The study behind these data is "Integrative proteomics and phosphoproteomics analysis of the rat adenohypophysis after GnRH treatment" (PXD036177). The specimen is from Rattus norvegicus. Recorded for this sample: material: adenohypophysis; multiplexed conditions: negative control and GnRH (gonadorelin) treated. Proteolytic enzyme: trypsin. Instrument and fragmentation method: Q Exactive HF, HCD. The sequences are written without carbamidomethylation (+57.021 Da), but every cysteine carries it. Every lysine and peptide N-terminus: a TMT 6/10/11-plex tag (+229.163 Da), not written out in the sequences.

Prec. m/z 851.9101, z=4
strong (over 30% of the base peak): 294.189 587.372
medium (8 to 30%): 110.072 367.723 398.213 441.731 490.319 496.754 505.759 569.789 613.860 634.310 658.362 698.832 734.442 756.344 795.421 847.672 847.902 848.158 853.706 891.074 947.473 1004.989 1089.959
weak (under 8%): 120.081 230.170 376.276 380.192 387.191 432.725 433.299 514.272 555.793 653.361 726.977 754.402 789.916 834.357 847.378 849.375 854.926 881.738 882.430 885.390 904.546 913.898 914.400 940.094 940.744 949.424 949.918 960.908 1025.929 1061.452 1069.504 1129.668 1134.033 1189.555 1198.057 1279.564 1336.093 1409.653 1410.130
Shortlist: no confident match